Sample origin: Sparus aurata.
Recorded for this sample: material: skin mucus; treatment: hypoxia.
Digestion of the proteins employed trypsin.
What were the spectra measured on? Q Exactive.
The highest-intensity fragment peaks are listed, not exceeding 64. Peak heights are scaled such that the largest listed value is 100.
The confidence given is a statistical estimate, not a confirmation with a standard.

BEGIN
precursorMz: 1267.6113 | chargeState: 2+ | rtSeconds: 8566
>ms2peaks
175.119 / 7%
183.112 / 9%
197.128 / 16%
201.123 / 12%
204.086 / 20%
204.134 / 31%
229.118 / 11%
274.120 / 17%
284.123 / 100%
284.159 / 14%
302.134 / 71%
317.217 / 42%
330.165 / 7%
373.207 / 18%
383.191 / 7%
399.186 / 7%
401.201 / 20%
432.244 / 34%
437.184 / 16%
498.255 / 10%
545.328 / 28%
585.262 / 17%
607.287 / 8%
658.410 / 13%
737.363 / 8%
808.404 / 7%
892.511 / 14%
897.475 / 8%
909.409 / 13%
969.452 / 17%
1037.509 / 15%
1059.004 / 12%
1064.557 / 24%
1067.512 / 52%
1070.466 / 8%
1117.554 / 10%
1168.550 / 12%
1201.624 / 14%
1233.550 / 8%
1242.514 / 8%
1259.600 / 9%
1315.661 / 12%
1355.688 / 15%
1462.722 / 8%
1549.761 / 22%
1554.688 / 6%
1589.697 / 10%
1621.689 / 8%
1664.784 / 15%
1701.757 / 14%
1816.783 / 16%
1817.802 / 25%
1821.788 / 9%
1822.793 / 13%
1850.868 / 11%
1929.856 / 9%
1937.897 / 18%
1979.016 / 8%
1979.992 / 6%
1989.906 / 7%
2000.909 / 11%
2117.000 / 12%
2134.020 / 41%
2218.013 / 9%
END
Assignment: ATEVPVSWDSFNHGDSFILDLGK 0.99
Molecular formula: C115H168N28O37 | Theoretical neutral mass: 2533.2125 Da | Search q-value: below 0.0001 | Protein match: Gelsolin (GSN, A0A671U3D8) | Protein positions: 201-223
Explained peaks:
| m/z | ion |
|---|---|
| 197.128 | internal VP |
| 201.123 | internal EV-CO |
| 204.134 | y2 |
| 229.118 | internal EV |
| 284.123 | b3-H2O |
| 284.159 | internal PVS |
| 302.134 | b3 |
| 317.217 | y3 |
| 330.165 | internal TEV |
| 373.207 | a4 |
| 383.191 | b4-H2O |
| 401.201 | b4 |
| 432.244 | y4 |
| 498.255 | b5 |
| 545.328 | y5 |
| 585.262 | internal PVSWD |
| 658.410 | y6 |
| 892.511 | y8 |
| 969.452 | y17^2 |
| 1059.004 | y19-NH3^2 |
| 1064.557 | y10 |
| 1067.512 | y19^2 |
| 1201.624 | y11 |
| 1315.661 | y12 |
| 1462.722 | y13 |
| 1549.761 | y14 |
| 1664.784 | y15 |
| 1850.868 | y16 |
| 1937.897 | y17 |
| 1989.906 | b18 |
| 2117.000 | y19-NH3 |
| 2134.020 | y19 |
| 2218.013 | b20 |